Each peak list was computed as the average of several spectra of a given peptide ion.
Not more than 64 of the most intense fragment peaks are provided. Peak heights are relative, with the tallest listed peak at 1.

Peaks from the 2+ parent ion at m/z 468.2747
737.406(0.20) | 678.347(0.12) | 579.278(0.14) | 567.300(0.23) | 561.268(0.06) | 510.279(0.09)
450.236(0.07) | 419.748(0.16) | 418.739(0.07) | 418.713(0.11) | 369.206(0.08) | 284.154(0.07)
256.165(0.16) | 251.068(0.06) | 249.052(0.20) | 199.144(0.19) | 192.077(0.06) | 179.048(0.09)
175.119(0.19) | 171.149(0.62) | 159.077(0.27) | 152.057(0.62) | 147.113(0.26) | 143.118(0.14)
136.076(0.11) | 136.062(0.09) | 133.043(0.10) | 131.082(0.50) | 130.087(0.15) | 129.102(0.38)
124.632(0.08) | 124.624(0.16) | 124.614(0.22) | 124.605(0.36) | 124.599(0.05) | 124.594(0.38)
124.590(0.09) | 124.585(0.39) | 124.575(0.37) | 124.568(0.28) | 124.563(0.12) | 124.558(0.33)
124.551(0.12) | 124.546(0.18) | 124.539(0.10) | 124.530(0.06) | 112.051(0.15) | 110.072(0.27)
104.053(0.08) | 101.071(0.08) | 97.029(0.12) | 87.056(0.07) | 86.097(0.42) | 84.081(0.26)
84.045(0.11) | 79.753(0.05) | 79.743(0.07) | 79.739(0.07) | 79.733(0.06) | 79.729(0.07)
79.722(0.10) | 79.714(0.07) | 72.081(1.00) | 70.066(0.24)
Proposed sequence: VVGLGPTHR
Estimated probability: 99%
Formula: C41H70N14O11; Theoretical neutral mass: 934.5348 Da; Bonds covered: 6 of 8; Residues whose order the peaks leave open: P6-H8
Interpreted peaks:
737.406(0.20) y7 | 678.347(0.12) ? | 579.278(0.14) ? | 567.300(0.23) y5 | 561.268(0.06) ? | 510.279(0.09) y4
450.236(0.07) ? | 419.748(0.16) ? | 418.739(0.07) y8^2+ | 418.713(0.11) ? | 369.206(0.08) y7^2+ | 284.154(0.07) y5^2+
256.165(0.16) b3 | 251.068(0.06) ? | 249.052(0.20) ? | 199.144(0.19) b2 | 192.077(0.06) ? | 179.048(0.09) ?
175.119(0.19) y1 | 171.149(0.62) a2 | 159.077(0.27) ? | 152.057(0.62) ? | 147.113(0.26) ? | 143.118(0.14) ?
136.076(0.11) ? | 136.062(0.09) ? | 133.043(0.10) ? | 131.082(0.50) ? | 130.087(0.15) ? | 129.102(0.38) ?
124.632(0.08) ? | 124.624(0.16) ? | 124.614(0.22) ? | 124.605(0.36) ? | 124.599(0.05) ? | 124.594(0.38) ?
124.590(0.09) ? | 124.585(0.39) ? | 124.575(0.37) ? | 124.568(0.28) ? | 124.563(0.12) ? | 124.558(0.33) ?
124.551(0.12) ? | 124.546(0.18) ? | 124.539(0.10) ? | 124.530(0.06) ? | 112.051(0.15) ? | 110.072(0.27) imm(H)
104.053(0.08) ? | 101.071(0.08) ? | 97.029(0.12) ? | 87.056(0.07) ? | 86.097(0.42) imm(L/I) | 84.081(0.26) ?
84.045(0.11) ? | 79.753(0.05) ? | 79.743(0.07) ? | 79.739(0.07) ? | 79.733(0.06) ? | 79.729(0.07) ?
79.722(0.10) ? | 79.714(0.07) ? | 72.081(1.00) imm(V) | 70.066(0.24) imm(P)

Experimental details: Organism of origin: Escherichia coli. MS/MS fragmentation: HCD.